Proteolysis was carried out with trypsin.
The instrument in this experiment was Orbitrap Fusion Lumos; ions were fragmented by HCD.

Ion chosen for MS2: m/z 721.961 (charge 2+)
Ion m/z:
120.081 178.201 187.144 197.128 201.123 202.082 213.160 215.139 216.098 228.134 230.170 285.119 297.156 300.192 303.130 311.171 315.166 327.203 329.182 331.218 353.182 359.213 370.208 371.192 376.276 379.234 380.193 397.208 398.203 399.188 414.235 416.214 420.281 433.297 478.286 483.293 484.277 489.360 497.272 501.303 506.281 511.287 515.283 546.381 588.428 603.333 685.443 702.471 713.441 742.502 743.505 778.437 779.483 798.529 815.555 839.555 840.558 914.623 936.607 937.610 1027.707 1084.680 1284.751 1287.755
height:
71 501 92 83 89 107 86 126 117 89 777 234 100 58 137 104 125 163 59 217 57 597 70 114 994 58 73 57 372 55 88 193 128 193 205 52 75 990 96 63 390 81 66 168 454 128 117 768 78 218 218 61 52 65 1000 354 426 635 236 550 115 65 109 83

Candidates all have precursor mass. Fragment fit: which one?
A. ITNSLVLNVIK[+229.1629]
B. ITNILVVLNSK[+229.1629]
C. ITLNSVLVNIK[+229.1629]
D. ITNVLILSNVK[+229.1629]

A. The b and y ions that match come to 10 for A, 3 for B, 6 for C and 3 for D.

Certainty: secure, 99%
Labelled peaks: a2 = 187.144, b2-H2O = 197.128, int(SL) = 201.123, int(NS) = 202.082, int(LV) = 213.160, b2 = 215.139, int(TN) = 216.098, int(LN) = 228.134, intact tag = 230.170, int(TNS-H2O) = 285.119, int(NSL-H2O) = 297.156, int(SLV) = 300.192, int(TNS) = 303.130, b3-H2O = 311.171, int(NSL) = 315.166, int(VLN) = 327.203, b3 = 329.182, y1 = 376.276, b4-H2O = 398.203, b4-NH3 = 399.188, int(NSLV) = 414.235, b4 = 416.214, y2 = 489.360, b5-H2O = 511.287, y3 = 588.428, y4-NH3 = 685.443, y4 = 702.471, p-NH3++ = 713.441, y5-NH3 = 798.529, y5 = 815.555, y6 = 914.623, y7 = 1027.707